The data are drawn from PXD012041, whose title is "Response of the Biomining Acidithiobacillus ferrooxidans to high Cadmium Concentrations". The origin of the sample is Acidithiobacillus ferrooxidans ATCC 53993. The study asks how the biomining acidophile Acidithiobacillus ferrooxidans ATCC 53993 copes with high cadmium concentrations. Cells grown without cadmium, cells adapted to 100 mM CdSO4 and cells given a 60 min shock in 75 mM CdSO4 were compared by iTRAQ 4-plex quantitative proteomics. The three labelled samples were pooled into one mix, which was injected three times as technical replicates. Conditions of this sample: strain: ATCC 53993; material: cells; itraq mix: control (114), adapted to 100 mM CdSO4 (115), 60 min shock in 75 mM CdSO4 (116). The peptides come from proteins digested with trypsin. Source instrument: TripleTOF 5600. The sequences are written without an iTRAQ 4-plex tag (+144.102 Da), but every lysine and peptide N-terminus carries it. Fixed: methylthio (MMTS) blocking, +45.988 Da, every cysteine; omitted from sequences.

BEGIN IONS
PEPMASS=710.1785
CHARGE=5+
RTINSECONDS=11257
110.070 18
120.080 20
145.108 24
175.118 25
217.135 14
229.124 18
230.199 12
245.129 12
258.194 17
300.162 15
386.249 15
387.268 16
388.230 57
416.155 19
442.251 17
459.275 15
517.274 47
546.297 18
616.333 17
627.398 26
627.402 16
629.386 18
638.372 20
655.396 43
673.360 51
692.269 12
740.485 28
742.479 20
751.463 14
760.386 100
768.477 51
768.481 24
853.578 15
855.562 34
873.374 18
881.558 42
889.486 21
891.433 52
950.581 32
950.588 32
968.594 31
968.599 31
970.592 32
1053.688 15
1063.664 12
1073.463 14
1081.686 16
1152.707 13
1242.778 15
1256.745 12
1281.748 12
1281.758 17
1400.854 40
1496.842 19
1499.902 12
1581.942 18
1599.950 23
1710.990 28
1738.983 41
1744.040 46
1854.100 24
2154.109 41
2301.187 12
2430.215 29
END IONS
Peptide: SRAPVILSLAESQLEHYDFELLMSGVEAAAR
Probability: 99%
Chemical formula: C154[13C]3H252N41[15N]O49S
Bonds covered: 20 of 30
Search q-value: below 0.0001
Source protein: Fructose-bisphosphate aldolase (DN052_07805, A0A2W1KP96)
Residues: 41-71
Stretches of unproven order: S1-A3, P4-V5, S12-Q13, L14-E15, H16-D18
Peak assignments: H immonium (110.070), F immonium (120.080), cleaved tag (145.108), y1 (175.118), int. LM-CO (217.135), int. LM (245.129), y3-NH3 (300.162), y4 (388.230), int. HYD (416.155), b3-NH3 (442.251), b3 (459.275), y5 (517.274), y6 (616.333), a5 (627.402), b5-NH3 (638.372), b5 (655.396), y7 (673.360), a6 (740.485), b6-NH3 (751.463), y8 (760.386), b6 (768.481), b7 (881.558), y9 (891.433), b8-H2O (950.588), b8 (968.599), a9 (1053.688), b9-H2O (1063.664), b9 (1081.686), b10 (1152.707), b11 (1281.758), b13 (1496.842), b15 (1738.983), b18 (2154.109), b19 (2301.187), b20 (2430.215)